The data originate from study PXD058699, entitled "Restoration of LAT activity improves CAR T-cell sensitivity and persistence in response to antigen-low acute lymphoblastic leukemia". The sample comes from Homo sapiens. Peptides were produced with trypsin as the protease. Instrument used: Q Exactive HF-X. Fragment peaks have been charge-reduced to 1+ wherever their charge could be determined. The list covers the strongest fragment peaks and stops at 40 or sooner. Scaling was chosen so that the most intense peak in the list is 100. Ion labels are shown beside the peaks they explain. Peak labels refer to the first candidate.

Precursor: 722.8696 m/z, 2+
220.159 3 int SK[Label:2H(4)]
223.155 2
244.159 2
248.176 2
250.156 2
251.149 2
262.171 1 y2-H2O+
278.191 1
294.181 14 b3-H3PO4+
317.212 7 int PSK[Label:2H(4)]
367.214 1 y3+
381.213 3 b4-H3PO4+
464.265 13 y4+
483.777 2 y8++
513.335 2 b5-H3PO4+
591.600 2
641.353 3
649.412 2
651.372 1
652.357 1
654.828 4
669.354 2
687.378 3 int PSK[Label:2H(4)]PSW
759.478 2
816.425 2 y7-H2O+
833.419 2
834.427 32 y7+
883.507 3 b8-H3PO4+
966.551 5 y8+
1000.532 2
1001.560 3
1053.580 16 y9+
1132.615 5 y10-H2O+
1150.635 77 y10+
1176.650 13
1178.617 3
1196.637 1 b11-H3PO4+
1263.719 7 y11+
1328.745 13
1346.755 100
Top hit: T[Phospho]LPSK[Label:2H(4)]PSWPSEK[Label:2H(4)] (confidence 99%)
Formula: C62H90[2H]8N15O22P
Explained intensity: 55%
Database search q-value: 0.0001
Order not shown by the fragments: P6-W8, S10-K12